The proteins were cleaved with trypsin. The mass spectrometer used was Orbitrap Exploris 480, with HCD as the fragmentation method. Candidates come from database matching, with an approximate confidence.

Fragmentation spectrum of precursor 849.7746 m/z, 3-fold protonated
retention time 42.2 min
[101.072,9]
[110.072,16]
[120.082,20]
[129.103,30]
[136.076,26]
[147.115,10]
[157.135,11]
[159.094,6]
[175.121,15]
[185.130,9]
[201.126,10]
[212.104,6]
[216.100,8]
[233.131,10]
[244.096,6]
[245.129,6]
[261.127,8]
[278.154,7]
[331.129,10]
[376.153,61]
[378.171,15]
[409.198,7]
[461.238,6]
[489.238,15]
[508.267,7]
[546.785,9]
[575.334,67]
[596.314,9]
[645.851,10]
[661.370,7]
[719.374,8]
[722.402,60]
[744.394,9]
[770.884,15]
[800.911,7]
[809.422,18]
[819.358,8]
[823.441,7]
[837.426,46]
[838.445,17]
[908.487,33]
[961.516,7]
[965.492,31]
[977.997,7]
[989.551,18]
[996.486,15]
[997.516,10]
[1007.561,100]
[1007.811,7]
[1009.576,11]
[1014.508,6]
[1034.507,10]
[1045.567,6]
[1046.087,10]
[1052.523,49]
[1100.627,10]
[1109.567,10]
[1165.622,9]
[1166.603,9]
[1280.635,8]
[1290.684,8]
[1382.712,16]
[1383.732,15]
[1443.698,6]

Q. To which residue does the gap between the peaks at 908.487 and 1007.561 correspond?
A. Gap: 99.074 | Match: valine (V) | Residue mass: 99.068

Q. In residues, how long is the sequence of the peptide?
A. It contains 23 residues.

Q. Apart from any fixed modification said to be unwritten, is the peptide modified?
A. No modification to report.

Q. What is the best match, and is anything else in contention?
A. ALTSLGHEVVPYDLSQDFPGFVR (very strong, 99%)

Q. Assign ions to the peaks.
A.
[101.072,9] immonium Q
[110.072,16] immonium H
[120.082,20] immonium F
[129.103,30] n/a
[136.076,26] immonium Y
[147.115,10] n/a
[157.135,11] a2
[159.094,6] n/a
[175.121,15] y1
[185.130,9] b2
[201.126,10] int SL
[212.104,6] n/a
[216.100,8] int SQ
[233.131,10] int PY-CO
[244.096,6] int QD
[245.129,6] int FP
[261.127,8] int PY
[278.154,7] n/a
[331.129,10] int SQD
[376.153,61] int PYD
[378.171,15] n/a
[409.198,7] n/a
[461.238,6] n/a
[489.238,15] int PYDL
[508.267,7] n/a
[546.785,9] n/a
[575.334,67] y5
[596.314,9] n/a
[645.851,10] n/a
[661.370,7] n/a
[719.374,8] n/a
[722.402,60] y6
[744.394,9] n/a
[770.884,15] y13^2+
[800.911,7] n/a
[809.422,18] b8
[819.358,8] n/a
[823.441,7] n/a
[837.426,46] y7
[838.445,17] n/a
[908.487,33] b9
[961.516,7] n/a
[965.492,31] y8
[977.997,7] b18-H2O^2+
[989.551,18] b10-H2O
[996.486,15] n/a
[997.516,10] n/a
[1007.561,100] b10
[1007.811,7] n/a
[1009.576,11] n/a
[1014.508,6] n/a
[1034.507,10] y9-H2O
[1045.567,6] n/a
[1046.087,10] n/a
[1052.523,49] y9
[1100.627,10] n/a
[1109.567,10] n/a
[1165.622,9] y10
[1166.603,9] n/a
[1280.635,8] y11
[1290.684,8] n/a
[1382.712,16] b13
[1383.732,15] n/a
[1443.698,6] y12

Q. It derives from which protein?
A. D-alanine--D-alanine ligase (ddl, A0A4P6HLC5, Solidesulfovibrio carbinolicus), residues 27 to 49.

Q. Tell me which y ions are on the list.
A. y1, y5, y6, y7, y8, y9, y10, y11, y12 and y13.

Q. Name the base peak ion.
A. It is b10 at m/z 1007.561: the first 10 residues (ALTSLGHEVV), charge 1+.